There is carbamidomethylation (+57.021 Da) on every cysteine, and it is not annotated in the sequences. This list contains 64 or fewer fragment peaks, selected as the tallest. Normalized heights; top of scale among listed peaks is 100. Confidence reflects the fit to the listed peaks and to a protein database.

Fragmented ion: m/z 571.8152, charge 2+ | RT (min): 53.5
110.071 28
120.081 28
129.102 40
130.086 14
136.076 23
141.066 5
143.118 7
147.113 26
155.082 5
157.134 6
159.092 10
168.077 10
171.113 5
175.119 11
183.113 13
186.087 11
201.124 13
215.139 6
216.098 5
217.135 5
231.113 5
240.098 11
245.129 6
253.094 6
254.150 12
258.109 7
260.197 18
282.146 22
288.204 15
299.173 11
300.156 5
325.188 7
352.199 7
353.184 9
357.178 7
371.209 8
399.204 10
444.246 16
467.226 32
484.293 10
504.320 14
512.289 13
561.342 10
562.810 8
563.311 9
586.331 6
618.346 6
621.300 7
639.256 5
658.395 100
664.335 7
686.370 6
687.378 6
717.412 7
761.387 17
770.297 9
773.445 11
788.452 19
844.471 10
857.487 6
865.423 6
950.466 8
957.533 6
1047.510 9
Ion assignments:
120.081  imm. F
129.102  y1-H2O
130.086  y1-NH3
143.118  internal-GL-CO
147.113  y1
155.082  internal-PG
168.077  b2-H2O
171.113  internal-GL
186.087  b2
217.135  internal-PF-CO
245.129  internal-PF
260.197  y2
282.146  b3-NH3
299.173  b3
300.156  internal-LAD
352.199  b4-H2O
353.184  b4-NH3
357.178  internal-GLAD
399.204  internal-PGPF
467.226  b5-H2O
504.320  y4
512.289  internal-PGPFL
561.342  y5
562.810  p-H2O^2+
563.311  p-H2O^2+ iso1
621.300  b7-H2O
658.395  y6
865.423  b9-H2O
Call: QGLADPGPFLK
Probability: 99%
Modified residues: none
Calculated monoisotopic mass: 1141.6132 Da
Mass error: +2.4 ppm
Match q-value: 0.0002
Taxon: Zalophus californianus
Measured neutral mass: 1141.616 Da

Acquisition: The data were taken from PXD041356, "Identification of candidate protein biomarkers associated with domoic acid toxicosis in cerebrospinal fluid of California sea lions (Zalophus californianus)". The sample originates from Zalophus californianus. The sample: material: cerebrospinal fluid; setting: stranded animals in rehabilitation, collected post-mortem. Digestion enzyme: trypsin. The instrument was Orbitrap Fusion Lumos.